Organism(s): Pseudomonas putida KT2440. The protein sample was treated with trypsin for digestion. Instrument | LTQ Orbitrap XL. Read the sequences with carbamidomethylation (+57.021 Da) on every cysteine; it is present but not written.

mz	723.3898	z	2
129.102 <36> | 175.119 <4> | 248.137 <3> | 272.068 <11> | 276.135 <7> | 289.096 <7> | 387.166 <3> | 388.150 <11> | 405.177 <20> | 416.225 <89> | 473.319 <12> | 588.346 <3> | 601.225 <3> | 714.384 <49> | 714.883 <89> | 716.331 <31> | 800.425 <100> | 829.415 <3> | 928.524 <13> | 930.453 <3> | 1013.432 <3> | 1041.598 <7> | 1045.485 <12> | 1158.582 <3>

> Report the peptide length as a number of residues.
12 residues.

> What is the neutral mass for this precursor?
By the relation M = (m/z − 1.00728) × 2, M is 1444.765 Da.

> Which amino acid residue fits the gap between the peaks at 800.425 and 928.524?
Delta = 128.099; match: lysine (K) (residue mass 128.095).

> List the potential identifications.
QFELKPDDAKVR (95%)

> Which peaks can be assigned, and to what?
175.119 (y1) | 248.137 (a2) | 276.135 (b2) | 387.166 (b3-H2O) | 388.150 (b3-NH3) | 405.177 (b3) | 473.319 (y4) | 588.346 (y5) | 714.384 (prec-H2O(2+)) | 714.883 (prec-NH3(2+)) | 800.425 (y7) | 928.524 (y8) | 1041.598 (y9)

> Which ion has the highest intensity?
m/z 800.425 corresponds to y7, i.e. the last 7 residues (PDDAKVR), charge 1+.

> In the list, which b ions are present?
b2 and b3.

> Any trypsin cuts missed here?
1 skipped, after K10.